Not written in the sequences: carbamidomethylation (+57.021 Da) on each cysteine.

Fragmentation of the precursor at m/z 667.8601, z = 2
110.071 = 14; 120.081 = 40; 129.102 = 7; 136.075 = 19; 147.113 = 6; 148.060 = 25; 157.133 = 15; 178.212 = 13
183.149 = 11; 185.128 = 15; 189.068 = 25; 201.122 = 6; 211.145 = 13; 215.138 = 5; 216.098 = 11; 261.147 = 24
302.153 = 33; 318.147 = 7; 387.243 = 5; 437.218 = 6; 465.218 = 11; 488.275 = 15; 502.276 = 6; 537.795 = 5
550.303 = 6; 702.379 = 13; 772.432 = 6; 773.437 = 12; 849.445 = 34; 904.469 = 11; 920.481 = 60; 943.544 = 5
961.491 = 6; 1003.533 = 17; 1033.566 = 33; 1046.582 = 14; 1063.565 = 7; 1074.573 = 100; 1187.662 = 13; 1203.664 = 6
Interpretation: MGLLAFRDVALE
Conf.: firm
Modified residues: none
Formula: C60H99N15O17S
Error: -0.6 ppm
Explained intensity: 73%
Backbone bonds with an ion: 10 of 11
Neutral mass: 1333.706 Da
Cleavage: one end was not made by the enzyme
Residues whose order the peaks leave open: R7-D8
Fragment matches: 120.081 imm F, 148.060 y1, 157.133 int. LA-CO, 185.128 int. LA, 189.068 b2, 261.147 y2, 302.153 b3, 502.276 b9(2+), 537.795 b10(2+), 702.379 y6, 772.432 b7-NH3, 849.445 y7, 904.469 b8, 920.481 y8, 1003.533 b9, 1033.566 y9, 1046.582 a10, 1074.573 b10, 1187.662 b11, 1203.664 y11

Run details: Peptides were fragmented with HCD and the spectra were recorded on Orbitrap Fusion ETD. Material: synthetic peptides.